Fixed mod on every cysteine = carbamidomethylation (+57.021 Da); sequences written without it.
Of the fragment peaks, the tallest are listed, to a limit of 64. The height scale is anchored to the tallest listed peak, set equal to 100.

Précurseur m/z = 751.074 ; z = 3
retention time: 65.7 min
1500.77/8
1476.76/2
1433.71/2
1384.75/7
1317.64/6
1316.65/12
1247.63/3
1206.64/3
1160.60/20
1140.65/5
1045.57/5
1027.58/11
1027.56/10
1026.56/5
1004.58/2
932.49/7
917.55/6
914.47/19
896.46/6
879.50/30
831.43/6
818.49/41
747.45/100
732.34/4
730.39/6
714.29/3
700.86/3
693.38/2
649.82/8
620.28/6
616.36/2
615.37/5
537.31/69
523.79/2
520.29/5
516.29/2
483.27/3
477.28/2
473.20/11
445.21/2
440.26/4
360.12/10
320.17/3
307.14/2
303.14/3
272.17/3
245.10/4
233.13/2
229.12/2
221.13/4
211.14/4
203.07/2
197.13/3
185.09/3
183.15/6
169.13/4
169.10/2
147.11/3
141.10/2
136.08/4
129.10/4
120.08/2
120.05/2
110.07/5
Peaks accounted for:
136.08,immonium Y
141.10,AP-CO internal
169.10,AP internal
169.13,PV-CO internal
183.15,PI-CO internal
197.13,PV internal
203.07,DS internal
211.14,PI internal
229.12,LD internal
272.17,y2
303.14,b2-NH3
320.17,b2
440.26,y4
516.29,b4
520.29,y5-NH3
537.31,y5
615.37,b5
730.39,b6
747.45,y7
818.49,y8
831.43,b7
914.47,b8-H2O
917.55,y9
932.49,b8
1004.58,y10
1027.56,b9-H2O
1045.57,b9
1160.60,b10
1206.64,y12
1247.63,b11
1316.65,b12-H2O
1317.64,b12-NH3
1433.71,b13
Assignment: YRPVVDTTLDSSVAPIPPAPR
How sure: very strong, 99%
Alternatives: none close
Molecular formula: C101H163N27O31
Intensity explained: 70%
Protein: Succinate dehydrogenase [ubiquinone] flavoprotein subunit, mitochondrial (SdhAL, Q8SX97)
Location: 629-649
Observed mass: 2250.200 Da

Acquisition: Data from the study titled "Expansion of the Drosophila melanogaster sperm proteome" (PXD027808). The origin of the sample is Drosophila melanogaster. Sample details: strain: w1118; material: sperm from seminal vesicles; time: 7 days old; medium: cornmeal medium. Cleaved with trypsin. The instrument used was Q Exactive.